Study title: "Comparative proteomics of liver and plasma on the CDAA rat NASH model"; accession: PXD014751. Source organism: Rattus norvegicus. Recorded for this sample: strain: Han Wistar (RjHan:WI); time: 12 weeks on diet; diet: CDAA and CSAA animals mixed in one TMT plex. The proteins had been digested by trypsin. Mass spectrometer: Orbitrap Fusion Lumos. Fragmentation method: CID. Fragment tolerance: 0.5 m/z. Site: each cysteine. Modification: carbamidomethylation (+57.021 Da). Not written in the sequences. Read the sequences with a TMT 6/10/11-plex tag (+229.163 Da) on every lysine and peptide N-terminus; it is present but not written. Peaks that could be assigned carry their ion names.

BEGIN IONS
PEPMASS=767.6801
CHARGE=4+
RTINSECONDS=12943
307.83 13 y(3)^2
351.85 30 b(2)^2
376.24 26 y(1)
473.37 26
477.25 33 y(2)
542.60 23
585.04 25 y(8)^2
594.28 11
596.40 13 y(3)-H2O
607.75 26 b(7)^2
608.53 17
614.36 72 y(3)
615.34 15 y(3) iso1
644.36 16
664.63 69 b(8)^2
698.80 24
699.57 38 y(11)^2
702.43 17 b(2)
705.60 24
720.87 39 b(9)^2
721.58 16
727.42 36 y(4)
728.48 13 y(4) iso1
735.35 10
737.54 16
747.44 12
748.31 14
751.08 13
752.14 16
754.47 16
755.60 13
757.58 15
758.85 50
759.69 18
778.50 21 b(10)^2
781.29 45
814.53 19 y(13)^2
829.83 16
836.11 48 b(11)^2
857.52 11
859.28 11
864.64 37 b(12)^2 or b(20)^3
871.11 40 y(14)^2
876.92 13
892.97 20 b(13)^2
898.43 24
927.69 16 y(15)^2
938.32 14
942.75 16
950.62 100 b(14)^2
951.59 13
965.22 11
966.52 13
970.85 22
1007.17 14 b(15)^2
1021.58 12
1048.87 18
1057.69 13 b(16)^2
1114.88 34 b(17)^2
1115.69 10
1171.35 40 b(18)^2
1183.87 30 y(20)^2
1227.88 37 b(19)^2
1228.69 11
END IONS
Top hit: KDGPLNMILDDGGDLTNLIHTK - 0.99
Formula: C126[13C]12H230N31[15N]3O41S
Calculated monoisotopic mass: 3066.6992 Da
Precursor error: -2.6 ppm
Intensity explained: 60%
Bonds covered: 15 of 21
Neutral mass: 3066.691 Da
Stretches of unproven order: K1-D2, G3-M7